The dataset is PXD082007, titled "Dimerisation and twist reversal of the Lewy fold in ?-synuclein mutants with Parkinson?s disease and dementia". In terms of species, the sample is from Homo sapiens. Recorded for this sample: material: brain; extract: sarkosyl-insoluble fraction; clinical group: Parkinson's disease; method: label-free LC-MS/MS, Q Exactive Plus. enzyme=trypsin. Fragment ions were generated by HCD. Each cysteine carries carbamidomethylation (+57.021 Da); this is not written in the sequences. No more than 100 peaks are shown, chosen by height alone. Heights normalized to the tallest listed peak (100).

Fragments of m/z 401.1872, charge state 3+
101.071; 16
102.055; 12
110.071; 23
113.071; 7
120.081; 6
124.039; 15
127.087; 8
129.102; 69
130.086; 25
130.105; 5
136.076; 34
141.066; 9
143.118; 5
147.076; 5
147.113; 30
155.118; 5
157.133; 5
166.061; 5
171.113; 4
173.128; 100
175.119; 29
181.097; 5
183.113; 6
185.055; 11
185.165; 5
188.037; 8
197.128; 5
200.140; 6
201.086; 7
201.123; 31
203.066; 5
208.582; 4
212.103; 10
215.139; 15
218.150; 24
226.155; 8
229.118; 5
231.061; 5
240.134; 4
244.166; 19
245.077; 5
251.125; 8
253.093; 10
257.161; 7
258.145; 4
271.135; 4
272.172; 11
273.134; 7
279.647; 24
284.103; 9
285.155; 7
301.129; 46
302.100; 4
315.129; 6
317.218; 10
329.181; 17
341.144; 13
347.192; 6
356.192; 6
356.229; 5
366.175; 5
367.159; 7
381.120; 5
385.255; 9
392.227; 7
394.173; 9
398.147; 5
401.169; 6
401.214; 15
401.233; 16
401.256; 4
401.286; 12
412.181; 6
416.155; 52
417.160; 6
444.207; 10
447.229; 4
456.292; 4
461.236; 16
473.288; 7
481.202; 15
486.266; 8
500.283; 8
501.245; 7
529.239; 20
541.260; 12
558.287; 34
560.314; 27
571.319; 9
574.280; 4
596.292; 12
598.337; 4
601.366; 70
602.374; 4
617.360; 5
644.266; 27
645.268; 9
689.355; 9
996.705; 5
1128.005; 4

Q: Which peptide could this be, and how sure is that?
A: YHDLDPNEAK
Assignment confidence: 99%

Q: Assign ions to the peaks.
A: 102.055 imm. E | 110.071 imm. H | 129.102 y1-H2O | 130.086 y1-NH3 | 130.105 y1-H2O isotope | 136.076 imm. Y | 147.113 y1 | 200.140 y2-H2O | 201.123 y2-NH3 | 208.582 b3++ | 218.150 y2 | 271.135 y5-NH3++ | 273.134 a2 | 279.647 y5++ | 301.129 b2 | 315.129 int NEA | 329.181 y3-H2O | 341.144 int PNE | 347.192 y3 | 366.175 int HDL | 398.147 b3-H2O | 412.181 int PNEA | 416.155 b3 | 417.160 b3 isotope | 444.207 y4-NH3 | 461.236 y4 | 481.202 int HDLD | 501.245 a4 | 529.239 b4 | 541.260 y5-NH3 | 558.287 y5 | 644.266 b5 | 645.268 b5 isotope